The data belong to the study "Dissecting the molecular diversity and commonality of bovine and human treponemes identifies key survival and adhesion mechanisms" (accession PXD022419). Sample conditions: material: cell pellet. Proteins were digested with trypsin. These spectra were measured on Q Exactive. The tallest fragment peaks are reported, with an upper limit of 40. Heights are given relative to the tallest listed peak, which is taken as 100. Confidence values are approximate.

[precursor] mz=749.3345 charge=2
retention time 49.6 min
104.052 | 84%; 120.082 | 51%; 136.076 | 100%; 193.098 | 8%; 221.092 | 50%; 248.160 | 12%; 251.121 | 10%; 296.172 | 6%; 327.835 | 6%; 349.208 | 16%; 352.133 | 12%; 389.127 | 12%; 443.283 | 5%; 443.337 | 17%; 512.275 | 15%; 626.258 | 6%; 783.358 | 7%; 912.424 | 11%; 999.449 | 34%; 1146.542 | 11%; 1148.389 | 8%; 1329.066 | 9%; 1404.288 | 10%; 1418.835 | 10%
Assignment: YGMFSGEDVYTTK
Chance of being right: 99%
Modifications: none; Chemical formula: C67H96N14O23S; Precursor error: +3.4 ppm; Intensity explained: 79%; Bond coverage: 7 of 12; Observed mass: 1496.654 Da
Identified fragments: 104.052 -> imm(M); 120.082 -> imm(F); 136.076 -> imm(Y); 193.098 -> a2; 221.092 -> b2; 248.160 -> y2; 349.208 -> y3; 352.133 -> b3; 512.275 -> y4; 912.424 -> y8; 999.449 -> y9; 1146.542 -> y10